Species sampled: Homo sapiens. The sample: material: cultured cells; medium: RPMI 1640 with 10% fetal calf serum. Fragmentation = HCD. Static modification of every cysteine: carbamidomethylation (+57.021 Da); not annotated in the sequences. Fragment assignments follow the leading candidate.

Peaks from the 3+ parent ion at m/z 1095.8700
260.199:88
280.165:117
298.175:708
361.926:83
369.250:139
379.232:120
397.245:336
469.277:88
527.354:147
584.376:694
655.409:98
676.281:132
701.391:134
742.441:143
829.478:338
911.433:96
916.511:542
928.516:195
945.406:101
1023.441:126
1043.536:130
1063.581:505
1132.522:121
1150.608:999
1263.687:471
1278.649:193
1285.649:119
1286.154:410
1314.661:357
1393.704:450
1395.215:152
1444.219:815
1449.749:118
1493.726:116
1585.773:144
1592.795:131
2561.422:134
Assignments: {"260.199": "y2", "527.354": "y5", "584.376": "y6", "655.409": "y7", "742.441": "y8", "829.478": "y9", "916.511": "y10", "945.406": "b12-17", "1063.581": "y11", "1132.522": "b14", "1150.608": "y12", "1263.687": "y13", "1449.749": "y15"}
Sequence: NSTGGSSSGGGIGLTLGGTMGSN(deam)ALSFSSSAGPGLLK (0.75); or NSTGGSSSGGGIGLTLGGTMGSNALSFSSSAGPGLLK with an M+1 precursor (0.15)